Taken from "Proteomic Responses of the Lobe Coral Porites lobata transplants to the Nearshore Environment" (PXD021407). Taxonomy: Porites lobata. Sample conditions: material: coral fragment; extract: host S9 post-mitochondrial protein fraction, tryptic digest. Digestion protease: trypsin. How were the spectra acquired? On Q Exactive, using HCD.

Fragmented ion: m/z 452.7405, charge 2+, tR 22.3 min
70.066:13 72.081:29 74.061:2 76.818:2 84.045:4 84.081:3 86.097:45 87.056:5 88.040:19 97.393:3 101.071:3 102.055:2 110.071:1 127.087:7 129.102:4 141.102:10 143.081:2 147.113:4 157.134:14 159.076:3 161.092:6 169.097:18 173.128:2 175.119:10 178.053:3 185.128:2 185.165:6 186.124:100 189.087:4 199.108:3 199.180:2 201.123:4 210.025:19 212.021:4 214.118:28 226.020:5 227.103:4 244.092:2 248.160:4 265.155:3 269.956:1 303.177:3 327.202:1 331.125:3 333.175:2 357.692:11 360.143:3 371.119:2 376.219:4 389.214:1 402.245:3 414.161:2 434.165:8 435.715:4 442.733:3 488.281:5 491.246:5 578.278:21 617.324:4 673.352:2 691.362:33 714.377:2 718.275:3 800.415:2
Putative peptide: NVISDQTK
Confidence: very strong
Formula: C37H65N11O15 | Matched intensity: 62% | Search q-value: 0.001 | Neutral mass: 903.466 Da
Peak assignments: 72.081 is Imm-V, 74.061 is Imm-T, 84.045 is Imm-Q-NH3, 84.081 is Imm-K-NH3, 86.097 is Imm-L/I, 87.056 is a1, 88.040 is Imm-D, 101.071 is Imm-Q, 129.102 is y1-H2O, 147.113 is y1, 173.128 is internal-IS-CO, 186.124 is a2, 201.123 is internal-IS, 214.118 is b2, 244.092 is internal-DQ, 248.160 is y2, 327.202 is b3, 331.125 is internal-SDQ, 376.219 is y3, 491.246 is y4, 578.278 is y5, 673.352 is y6-H2O, 691.362 is y6